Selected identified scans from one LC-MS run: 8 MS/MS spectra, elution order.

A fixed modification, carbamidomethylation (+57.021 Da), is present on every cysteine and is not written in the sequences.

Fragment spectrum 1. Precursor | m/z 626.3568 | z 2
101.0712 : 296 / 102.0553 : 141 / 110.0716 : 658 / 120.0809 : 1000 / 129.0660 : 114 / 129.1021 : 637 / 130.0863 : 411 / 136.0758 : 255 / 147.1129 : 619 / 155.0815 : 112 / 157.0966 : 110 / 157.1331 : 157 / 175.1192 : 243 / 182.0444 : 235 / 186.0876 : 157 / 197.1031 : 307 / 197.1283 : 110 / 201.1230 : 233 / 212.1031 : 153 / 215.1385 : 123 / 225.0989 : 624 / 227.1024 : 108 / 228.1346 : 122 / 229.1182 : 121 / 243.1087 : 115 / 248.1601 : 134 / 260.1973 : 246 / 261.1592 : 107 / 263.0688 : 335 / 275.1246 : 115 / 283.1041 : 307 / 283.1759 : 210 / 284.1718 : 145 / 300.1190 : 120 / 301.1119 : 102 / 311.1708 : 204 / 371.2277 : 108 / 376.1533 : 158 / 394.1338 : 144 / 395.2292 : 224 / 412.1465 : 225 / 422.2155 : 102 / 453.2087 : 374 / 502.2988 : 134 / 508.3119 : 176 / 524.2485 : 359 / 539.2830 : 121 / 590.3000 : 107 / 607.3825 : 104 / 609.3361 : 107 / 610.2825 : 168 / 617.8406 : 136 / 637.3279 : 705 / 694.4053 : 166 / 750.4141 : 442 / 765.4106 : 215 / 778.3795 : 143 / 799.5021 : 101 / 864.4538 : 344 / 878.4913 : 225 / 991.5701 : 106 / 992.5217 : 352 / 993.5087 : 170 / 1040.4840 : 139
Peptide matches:
- QNLD[Dehydrated]ALLNQLK (confidence 0.85)
Bonds covered: 8 of 10; Protein: Cytoplasmic dynein 1 heavy chain 1 (DYNC1H1, Q14204)
Annotated peaks:
101.0712	a1
129.1021	y1-18
130.0863	y1-17
147.1129	y1
225.0989	b2-18
243.1087	b2
260.1973	y2
371.2277	y3-17
395.2292	int. LD[Dehydrated]AL
453.2087	b4
502.2988	y4
524.2485	b5
609.3361	a6
617.8406	precursor-17^2
637.3279	b6
750.4141	b7
799.5021	y7
864.4538	b8
992.5217	b9

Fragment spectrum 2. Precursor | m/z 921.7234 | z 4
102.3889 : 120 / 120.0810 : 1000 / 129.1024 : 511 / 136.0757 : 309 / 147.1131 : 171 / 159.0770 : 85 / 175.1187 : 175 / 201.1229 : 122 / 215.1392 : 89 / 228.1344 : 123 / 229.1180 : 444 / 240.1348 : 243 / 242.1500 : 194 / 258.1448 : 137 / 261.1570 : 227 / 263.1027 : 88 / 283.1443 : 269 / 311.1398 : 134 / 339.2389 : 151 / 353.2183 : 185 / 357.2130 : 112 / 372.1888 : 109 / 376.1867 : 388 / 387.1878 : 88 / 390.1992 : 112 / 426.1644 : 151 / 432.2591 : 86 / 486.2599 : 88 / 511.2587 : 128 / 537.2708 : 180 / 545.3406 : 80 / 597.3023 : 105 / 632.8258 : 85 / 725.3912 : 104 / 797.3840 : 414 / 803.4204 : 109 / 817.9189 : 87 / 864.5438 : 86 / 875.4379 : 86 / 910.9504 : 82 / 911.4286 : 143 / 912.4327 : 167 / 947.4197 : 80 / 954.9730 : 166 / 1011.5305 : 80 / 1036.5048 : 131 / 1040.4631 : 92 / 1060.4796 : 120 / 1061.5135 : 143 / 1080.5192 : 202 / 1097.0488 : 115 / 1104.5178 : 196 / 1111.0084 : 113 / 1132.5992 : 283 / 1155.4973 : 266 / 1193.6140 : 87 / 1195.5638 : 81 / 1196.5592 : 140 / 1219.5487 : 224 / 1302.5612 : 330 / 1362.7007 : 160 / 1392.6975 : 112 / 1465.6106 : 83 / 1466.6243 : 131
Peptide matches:
- GTVVEPLKPPALFLTGAVETETNVDGEDEEIKER picked at isotope +1 (confidence 0.90)
Bonds covered: 12 of 33; Protein: InaD-like protein (PATJ, Q8NI35)
Annotated peaks:
120.0810	Imm-F
159.0770	b2
175.1187	y1
228.1344	int. GAV
240.1348	b3-18
258.1448	b3
339.2389	int. PLK
357.2130	b4
432.2591	y3
486.2599	b5
545.3406	y4
803.4204	y6
1060.4796	y19^2
1104.5178	y9
1111.0084	y20^2
1219.5487	y10

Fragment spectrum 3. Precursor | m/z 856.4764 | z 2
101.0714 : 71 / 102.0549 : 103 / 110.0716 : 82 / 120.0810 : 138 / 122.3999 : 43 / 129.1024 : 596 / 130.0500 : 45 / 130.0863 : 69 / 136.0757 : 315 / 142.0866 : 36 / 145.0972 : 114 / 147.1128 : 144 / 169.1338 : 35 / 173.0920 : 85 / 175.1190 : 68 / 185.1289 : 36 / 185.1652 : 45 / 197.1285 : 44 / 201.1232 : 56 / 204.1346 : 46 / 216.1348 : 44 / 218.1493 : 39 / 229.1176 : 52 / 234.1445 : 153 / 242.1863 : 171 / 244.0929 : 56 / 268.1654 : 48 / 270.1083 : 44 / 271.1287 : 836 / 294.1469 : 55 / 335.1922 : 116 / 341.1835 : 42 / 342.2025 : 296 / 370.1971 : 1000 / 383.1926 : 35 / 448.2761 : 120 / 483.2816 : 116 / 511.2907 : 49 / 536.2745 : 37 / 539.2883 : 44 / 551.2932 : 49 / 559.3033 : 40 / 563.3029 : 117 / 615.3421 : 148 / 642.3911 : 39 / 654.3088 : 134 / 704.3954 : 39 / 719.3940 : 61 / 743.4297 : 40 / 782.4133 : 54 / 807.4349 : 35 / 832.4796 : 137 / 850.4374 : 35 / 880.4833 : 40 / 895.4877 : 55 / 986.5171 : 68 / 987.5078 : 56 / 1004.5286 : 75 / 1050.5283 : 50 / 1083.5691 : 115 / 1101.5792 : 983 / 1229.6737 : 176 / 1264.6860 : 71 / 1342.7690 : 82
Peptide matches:
- [Formyl]-IEVIKPGDLGVDLTSK (confidence 0.90)
Bonds covered: 13 of 15; Protein: Electron transfer flavoprotein subunit beta (ETFB, P38117)
Annotated peaks:
102.0549	Imm-E
129.1024	y1-18
130.0863	y1-17
142.0866	b1
147.1128	y1
201.1232	int. EV-28
216.1348	y2-18
229.1176	int. EV
234.1445	y2
242.1863	int. IK
270.1083	int. PGD
271.1287	b2
335.1922	y3
342.2025	a3
370.1971	b3
383.1926	int. PGDL
448.2761	y4
483.2816	b4
551.2932	y11^2
563.3029	y5
615.3421	y12^2
719.3940	y7
832.4796	y8
880.4833	b8
986.5171	y10-18
987.5078	y10-17
1004.5286	y10
1083.5691	y11-18
1101.5792	y11
1229.6737	y12
1264.6860	b12
1342.7690	y13

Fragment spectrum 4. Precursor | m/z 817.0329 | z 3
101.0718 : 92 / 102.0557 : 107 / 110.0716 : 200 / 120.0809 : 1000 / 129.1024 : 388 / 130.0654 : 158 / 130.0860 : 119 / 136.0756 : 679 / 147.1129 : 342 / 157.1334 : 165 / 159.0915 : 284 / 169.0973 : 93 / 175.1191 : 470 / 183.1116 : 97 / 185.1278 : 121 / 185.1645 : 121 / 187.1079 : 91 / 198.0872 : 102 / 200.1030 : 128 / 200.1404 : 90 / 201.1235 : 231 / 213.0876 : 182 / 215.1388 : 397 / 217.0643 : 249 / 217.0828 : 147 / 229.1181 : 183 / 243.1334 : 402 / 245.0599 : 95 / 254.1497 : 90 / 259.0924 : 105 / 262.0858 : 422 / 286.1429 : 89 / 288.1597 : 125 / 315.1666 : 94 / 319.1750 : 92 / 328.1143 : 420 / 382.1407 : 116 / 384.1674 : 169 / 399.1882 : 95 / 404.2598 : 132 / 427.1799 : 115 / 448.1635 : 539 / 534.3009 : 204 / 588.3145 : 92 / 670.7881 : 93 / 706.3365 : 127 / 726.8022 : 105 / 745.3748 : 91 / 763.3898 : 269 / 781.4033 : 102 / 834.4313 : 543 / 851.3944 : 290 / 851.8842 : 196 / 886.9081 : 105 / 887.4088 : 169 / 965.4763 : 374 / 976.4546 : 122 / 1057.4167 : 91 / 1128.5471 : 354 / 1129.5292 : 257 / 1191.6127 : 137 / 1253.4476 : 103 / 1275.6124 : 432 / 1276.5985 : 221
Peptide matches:
- M[Oxidation]NWIDAPDDVFYMATEETRK picked at isotope +1 (confidence 0.99)
Bonds covered: 11 of 19; Protein: Metastasis-associated protein MTA1 (MTA1, Q13330)
Annotated peaks:
102.0557	Imm-E
120.0809	Imm-F
129.1024	y1-18
130.0860	y1-17
136.0756	Imm-Y
147.1129	y1
159.0915	Imm-W
169.0973	int. AP
198.0872	b2-64
201.1235	int. ID-28
213.0876	int. PD
229.1181	int. ID
245.0599	b2-17
259.0924	int. EE
262.0858	b2
328.1143	int. PDD
384.1674	b3-64
404.2598	y3
427.1799	int. PDDV
448.1635	b3
745.3748	y6-18
763.3898	y6
834.4313	y7
851.3944	y14^2
886.9081	y15^2
887.4088	y15^2 13C
965.4763	y8
1128.5471	y9
1275.6124	y10

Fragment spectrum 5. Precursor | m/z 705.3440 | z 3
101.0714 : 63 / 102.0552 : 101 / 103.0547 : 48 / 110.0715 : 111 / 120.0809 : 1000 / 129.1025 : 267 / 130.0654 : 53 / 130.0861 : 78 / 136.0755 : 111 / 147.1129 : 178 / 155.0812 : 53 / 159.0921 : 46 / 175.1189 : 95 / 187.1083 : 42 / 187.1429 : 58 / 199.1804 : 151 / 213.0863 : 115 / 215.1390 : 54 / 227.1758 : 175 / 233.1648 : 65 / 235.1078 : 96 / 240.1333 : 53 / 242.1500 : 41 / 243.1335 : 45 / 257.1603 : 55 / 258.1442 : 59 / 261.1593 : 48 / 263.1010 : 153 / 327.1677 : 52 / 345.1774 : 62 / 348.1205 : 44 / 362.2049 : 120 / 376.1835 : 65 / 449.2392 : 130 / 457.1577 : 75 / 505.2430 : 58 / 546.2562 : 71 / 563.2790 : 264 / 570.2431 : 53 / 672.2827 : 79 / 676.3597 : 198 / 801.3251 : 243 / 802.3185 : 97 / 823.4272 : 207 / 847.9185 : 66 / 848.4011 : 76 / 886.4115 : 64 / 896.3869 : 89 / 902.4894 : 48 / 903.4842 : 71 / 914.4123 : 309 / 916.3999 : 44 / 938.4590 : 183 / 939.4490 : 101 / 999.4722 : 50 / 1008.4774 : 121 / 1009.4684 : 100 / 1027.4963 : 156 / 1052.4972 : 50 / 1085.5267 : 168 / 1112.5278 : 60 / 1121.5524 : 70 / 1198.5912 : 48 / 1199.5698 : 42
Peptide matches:
- KSEPDDELLFDFLNSSQK picked at isotope +2 (confidence 0.99)
Bonds covered: 12 of 17; Protein: Golgin subfamily A member 5 (GOLGA5, Q8TBA6)
Annotated peaks:
101.0714	Imm-Q
102.0552	Imm-E
120.0809	Imm-F
129.1025	y1-18
130.0861	y1-17
147.1129	y1
199.1804	int. LL-28
213.0863	int. PD
215.1390	int. EL-28
227.1758	int. LL
233.1648	int. LF-28
235.1078	int. FD-28
243.1335	int. EL
257.1603	y2-18
258.1442	y2-17
261.1593	int. LF
263.1010	int. FD
327.1677	b3-18
345.1774	b3
362.2049	y3
449.2392	y4
457.1577	int. EPDD
505.2430	b9-18^2
546.2562	y5-17
563.2790	y5
570.2431	int. PDDEL
672.2827	b6
676.3597	y6
801.3251	b7
823.4272	y7
886.4115	a8
914.4123	b8
938.4590	y8
1027.4963	b9
1085.5267	y9

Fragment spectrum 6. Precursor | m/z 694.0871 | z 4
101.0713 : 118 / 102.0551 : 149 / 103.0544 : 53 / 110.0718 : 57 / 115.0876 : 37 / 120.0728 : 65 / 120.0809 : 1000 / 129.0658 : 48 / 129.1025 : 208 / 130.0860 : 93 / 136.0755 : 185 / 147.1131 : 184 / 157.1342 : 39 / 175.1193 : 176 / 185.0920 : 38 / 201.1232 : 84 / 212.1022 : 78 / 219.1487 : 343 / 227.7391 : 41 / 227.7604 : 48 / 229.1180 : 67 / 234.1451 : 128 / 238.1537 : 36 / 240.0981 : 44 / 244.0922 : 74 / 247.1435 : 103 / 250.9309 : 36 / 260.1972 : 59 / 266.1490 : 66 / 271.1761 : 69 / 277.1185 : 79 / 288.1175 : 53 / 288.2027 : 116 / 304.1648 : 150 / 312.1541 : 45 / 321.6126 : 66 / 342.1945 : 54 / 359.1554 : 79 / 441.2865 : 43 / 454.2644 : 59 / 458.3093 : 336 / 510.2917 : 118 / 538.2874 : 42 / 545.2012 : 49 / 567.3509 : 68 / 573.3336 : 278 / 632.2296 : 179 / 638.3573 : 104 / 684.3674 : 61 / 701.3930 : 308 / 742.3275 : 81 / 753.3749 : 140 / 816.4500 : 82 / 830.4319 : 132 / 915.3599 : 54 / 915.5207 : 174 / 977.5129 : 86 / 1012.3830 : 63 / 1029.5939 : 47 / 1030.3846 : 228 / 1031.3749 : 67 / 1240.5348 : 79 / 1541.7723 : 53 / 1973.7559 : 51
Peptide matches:
- YEDHSPWDPLKDIAQFEQDGILR picked at isotope +1 (confidence 0.98)
Bonds covered: 13 of 22; Protein: Oxysterol-binding protein-related protein 5 (OSBPL5, Q9H0X9)
Annotated peaks:
101.0713	Imm-Q
102.0551	Imm-E
110.0718	Imm-H
120.0809	Imm-F
136.0755	Imm-Y
175.1193	y1
185.0920	int. SP
201.1232	int. DI-28
229.1180	int. DI
244.0922	int. QD
271.1761	y2-17
277.1185	int. FE
288.2027	y2
342.1945	y6-18^2
441.2865	y4-17
454.2644	int. DPLK
458.3093	y4
545.2012	b4
567.3509	int. PLKDI
573.3336	y5
632.2296	b5
684.3674	y6-17
701.3930	y6
742.3275	b12^2
830.4319	y7
915.3599	b7
977.5129	y8
1012.3830	b8-18
1030.3846	b8
1240.5348	b10

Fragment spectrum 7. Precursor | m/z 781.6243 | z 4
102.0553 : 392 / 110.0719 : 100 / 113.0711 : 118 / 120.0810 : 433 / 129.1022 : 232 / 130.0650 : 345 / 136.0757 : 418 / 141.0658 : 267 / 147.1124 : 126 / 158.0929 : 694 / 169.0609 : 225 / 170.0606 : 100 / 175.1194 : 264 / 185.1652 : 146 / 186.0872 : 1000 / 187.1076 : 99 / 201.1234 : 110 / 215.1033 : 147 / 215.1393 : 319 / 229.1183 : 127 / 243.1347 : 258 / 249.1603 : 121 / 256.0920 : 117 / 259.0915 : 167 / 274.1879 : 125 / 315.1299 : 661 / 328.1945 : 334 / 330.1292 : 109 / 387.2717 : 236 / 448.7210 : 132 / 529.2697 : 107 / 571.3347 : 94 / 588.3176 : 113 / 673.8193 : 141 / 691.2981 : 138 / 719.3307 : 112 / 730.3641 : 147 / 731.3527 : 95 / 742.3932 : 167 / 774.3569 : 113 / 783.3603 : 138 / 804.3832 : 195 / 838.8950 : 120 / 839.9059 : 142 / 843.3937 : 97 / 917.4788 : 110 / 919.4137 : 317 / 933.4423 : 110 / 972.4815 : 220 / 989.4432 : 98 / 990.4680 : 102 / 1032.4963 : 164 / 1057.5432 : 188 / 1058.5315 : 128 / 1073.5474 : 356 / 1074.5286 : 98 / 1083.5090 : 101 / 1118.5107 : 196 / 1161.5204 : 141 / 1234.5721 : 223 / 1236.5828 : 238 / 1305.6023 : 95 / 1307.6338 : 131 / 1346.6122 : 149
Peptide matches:
- NAEIGNKDFELDVLEEAYTTEHW[Dioxidation]LVR (confidence 0.90)
Bonds covered: 14 of 25; Protein: Dolichyl-diphosphooligosaccharide--protein glycosyltransferase subunit STT3A (STT3A, P46977)
Annotated peaks:
102.0553	Imm-E
110.0719	Imm-H
120.0810	Imm-F
136.0757	Imm-Y
158.0929	a2
169.0609	b2-17
175.1194	y1
186.0872	b2
187.1076	int. DV-28
201.1234	int. LD-28
215.1033	int. DV
215.1393	int. EI-28
229.1183	int. LD
243.1347	int. EI
259.0915	int. EE
274.1879	y2
315.1299	b3
330.1292	int. EEA
387.2717	y3
588.3176	y4-17
673.8193	b12^2
742.3932	y5
774.3569	y12-18^2
783.3603	y12^2
839.9059	y13^2
972.4815	y7
1073.5474	y8
1118.5107	b10
1236.5828	y9
1307.6338	y10
1346.6122	b12

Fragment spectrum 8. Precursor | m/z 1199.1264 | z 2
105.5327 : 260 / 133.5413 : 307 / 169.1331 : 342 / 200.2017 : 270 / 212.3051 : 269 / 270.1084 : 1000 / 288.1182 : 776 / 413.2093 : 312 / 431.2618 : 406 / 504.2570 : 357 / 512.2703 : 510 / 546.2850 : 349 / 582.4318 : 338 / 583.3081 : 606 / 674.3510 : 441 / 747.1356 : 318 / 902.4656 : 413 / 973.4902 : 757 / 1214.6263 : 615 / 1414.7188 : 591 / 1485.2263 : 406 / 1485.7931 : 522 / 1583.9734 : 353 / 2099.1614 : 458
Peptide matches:
- ASELPVSEVASILQADLQN[Deamidated]GLNK (confidence 0.90)
Bonds covered: 8 of 22; Protein: Calcium-transporting ATPase type 2C member 1 (ATP2C1, P98194)
Annotated peaks:
270.1084	b3-18
288.1182	b3
431.2618	y4
512.2703	int. PVSEV
546.2850	y5
583.3081	int. PVSEVA
674.3510	y6
902.4656	y8
973.4902	y9
1214.6263	y11
1485.7931	y14

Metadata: The sample is from Homo sapiens. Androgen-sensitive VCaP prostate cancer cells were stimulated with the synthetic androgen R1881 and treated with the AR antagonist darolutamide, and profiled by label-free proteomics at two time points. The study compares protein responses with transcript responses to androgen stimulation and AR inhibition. Experimental condition: strain: VCaP; material: prostate cancer cell line. The enzyme used for digestion was trypsin. Instrument and fragmentation method: Q Exactive Plus, HCD.